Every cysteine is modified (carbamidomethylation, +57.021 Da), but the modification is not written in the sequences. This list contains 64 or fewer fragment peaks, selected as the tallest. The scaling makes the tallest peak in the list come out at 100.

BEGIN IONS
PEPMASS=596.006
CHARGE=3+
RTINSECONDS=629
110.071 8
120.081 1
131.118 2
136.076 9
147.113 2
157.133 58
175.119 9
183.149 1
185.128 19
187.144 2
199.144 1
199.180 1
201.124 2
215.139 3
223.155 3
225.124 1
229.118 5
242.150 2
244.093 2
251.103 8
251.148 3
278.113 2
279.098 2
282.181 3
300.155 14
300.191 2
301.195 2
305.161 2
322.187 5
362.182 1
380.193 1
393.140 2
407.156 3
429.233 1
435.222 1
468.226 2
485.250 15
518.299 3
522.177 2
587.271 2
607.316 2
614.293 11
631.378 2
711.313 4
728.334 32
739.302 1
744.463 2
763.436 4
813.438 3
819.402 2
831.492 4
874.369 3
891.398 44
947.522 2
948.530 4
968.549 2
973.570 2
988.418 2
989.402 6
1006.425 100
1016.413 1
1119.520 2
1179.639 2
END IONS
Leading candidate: LLHTPHNPISLAMTLK
Estimated confidence: uncertain
Measured neutral mass: 1784.996 Da
Fragment annotation: imm. H = 110.07, y1+ = 147.11, a2+ = 199.18, y7+ = 763.44, b7+ = 813.44, y9+ = 973.57

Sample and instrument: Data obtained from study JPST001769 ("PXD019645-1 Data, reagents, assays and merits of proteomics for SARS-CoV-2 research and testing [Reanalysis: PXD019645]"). Peptides were produced with trypsin as the protease. The data come from Orbitrap Fusion Lumos.